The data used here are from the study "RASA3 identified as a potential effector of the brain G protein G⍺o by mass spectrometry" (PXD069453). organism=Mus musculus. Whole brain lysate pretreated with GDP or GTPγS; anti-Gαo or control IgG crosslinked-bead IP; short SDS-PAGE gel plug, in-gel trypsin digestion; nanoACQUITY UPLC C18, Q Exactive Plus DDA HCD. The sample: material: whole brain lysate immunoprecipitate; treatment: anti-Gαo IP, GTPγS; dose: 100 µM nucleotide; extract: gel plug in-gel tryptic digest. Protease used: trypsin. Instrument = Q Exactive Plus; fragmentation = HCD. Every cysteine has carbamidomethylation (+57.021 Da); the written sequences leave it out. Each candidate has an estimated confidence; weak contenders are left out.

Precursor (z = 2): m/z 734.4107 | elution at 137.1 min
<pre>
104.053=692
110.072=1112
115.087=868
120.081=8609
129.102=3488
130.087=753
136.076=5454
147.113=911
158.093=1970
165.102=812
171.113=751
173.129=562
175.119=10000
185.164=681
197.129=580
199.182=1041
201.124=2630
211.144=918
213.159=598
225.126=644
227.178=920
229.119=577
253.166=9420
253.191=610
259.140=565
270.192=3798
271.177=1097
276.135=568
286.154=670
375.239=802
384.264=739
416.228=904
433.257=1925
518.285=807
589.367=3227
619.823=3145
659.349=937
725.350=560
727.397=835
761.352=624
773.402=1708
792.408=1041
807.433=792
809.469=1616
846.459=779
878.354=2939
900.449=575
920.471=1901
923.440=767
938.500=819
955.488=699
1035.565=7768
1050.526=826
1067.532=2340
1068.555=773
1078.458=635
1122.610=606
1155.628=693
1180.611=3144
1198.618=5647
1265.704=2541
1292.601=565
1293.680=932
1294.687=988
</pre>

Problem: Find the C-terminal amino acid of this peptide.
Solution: It is arginine (R).

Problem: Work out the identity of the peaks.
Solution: [(175.12, "y1"), (809.47, "y6"), (938.50, "y7"), (1035.57, "y8"), (518.29, "y8^2"), (1198.62, "y9"), (270.19, "b2"), (433.26, "b3"), (659.35, "b5"), (773.40, "b6"), (920.47, "b7"), (1067.53, "b8"), (1180.61, "b9"), (1293.68, "b10"), (158.09, "y1-NH3"), (271.18, "y2-NH3"), (384.26, "y3-NH3"), (253.17, "b2-NH3"), (416.23, "b3-NH3"), (1265.70, "a10"), (199.18, "LL-CO internal"), (227.18, "LL internal"), (120.08, "immonium F"), (136.08, "immonium Y"), (1294.69, "b10 13C")]

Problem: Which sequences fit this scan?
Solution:
  IRYPENFFLLR: 0.99

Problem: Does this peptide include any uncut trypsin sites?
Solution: The missed-cleavage count is 1, with no cut after R2.

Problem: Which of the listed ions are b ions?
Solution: b2, b3, b5, b6, b7, b8, b9 and b10.